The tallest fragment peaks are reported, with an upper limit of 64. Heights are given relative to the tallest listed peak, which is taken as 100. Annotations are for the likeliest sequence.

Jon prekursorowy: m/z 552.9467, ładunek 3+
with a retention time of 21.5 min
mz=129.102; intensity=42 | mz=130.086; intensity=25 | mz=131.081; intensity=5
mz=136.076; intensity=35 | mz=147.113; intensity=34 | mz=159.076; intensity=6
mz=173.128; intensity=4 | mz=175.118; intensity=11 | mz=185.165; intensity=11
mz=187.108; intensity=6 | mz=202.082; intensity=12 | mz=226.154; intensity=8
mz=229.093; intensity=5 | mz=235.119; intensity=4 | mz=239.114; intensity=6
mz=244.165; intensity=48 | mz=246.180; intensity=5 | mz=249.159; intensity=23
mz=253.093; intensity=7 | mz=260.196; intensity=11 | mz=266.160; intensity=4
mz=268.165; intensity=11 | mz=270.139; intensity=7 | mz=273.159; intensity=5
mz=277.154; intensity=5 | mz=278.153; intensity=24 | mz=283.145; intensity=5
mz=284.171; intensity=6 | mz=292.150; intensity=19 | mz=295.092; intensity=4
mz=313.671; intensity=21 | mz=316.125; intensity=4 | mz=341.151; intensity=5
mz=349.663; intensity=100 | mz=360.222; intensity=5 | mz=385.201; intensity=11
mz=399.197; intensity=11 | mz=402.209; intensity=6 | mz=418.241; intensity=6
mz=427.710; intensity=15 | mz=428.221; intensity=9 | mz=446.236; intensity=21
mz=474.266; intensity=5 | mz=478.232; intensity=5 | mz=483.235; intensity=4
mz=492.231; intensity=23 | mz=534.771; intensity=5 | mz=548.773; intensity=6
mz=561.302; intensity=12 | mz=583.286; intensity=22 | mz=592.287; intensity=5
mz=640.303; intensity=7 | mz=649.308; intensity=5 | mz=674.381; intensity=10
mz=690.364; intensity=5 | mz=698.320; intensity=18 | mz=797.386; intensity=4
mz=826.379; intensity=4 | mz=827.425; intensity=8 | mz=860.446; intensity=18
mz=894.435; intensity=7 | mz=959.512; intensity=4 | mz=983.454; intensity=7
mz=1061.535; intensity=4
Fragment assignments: 129.102 y1-H2O, 130.086 y1-NH3, 147.113 y1, 202.082 internal-SN, 229.093 internal-NN, 239.114 internal-TH, 246.180 y2, 253.093 internal-HD, 283.145 b5-H2O++, 292.150 b5++, 316.125 internal-SNN, 341.151 b6-NH3++, 349.663 b6++, 360.222 y3, 399.197 b7++, 418.241 a4, 427.710 b8++, 428.221 b4-H2O, 446.236 b4, 474.266 y4, 492.231 b9++, 548.773 b10++, 561.302 y5, 583.286 b5, 592.287 b11++, 640.303 b12-H2O++, 649.308 b12++, 674.381 y6, 698.320 b6, 797.386 b7, 860.446 y8, 959.512 y9, 983.454 b9
Possible sequences: {"RSTTHDVGEISNNVK": "99%"}
Modified residues: none; Calculated monoisotopic mass: 1655.8227 Da; Matched intensity: 60%; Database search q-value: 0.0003; Source protein: Myosin tail region-interacting protein MTI1 (BBC1, P47068); Protein's organism: Saccharomyces cerevisiae; Measured neutral mass: 1655.818 Da; Residues the ladder does not order: R1-T4

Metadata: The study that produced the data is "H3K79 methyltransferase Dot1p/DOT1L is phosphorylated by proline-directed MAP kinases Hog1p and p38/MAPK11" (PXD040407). Sample species: Saccharomyces cerevisiae. Proteins were proteolysed with trypsin. Source instrument: Q Exactive HF.